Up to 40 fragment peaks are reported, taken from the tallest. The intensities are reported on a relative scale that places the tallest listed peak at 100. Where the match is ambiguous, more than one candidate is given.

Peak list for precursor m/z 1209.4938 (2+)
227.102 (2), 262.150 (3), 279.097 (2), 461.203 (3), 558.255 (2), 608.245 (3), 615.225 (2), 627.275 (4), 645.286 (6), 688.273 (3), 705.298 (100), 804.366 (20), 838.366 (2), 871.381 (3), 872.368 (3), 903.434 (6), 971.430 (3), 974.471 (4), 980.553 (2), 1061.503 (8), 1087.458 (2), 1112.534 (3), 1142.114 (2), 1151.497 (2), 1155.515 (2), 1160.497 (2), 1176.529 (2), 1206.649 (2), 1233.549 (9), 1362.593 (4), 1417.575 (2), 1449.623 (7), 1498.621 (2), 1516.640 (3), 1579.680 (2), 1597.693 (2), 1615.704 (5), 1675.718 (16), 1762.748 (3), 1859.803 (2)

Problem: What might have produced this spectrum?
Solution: YDIS(ph)PSPESEGDSAVVPGC(cam)ESR - 98%

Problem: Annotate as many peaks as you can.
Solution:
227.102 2 internal-PE
262.150 3 y2
279.097 2 b2
461.203 3 b4-H3PO4
558.255 2 b5-H3PO4
608.245 3 y5
615.225 2 internal-PESEGD
627.275 4 unknown
645.286 6 b6-H3PO4
688.273 3 y6-NH3
705.298 100 y6
804.366 20 y7
838.366 2 y16++
871.381 3 b8-H3PO4
872.368 3 unknown
903.434 6 y8
971.430 3 unknown
974.471 4 y9
980.553 2 unknown
1061.503 8 y10
1087.458 2 b10-H3PO4
1112.534 3 unknown
1142.114 2 unknown
1151.497 2 unknown
1155.515 2 unknown
1160.497 2 prec-H3PO4++
1176.529 2 y11
1206.649 2 unknown
1233.549 9 y12
1362.593 4 y13
1417.575 2 b14-H3PO4
1449.623 7 y14
1498.621 2 unknown
1516.640 3 b15-H3PO4
1579.680 2 unknown
1597.693 2 unknown
1615.704 5 b16-H3PO4
1675.718 16 y16
1762.748 3 y17
1859.803 2 y18

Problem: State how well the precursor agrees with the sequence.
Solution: The error is 0.0 ppm relative to the theoretical m/z of 1209.4938.

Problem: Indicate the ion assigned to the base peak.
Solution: m/z 705.298: y6, the last 6 residues (PGCESR), charge 1+.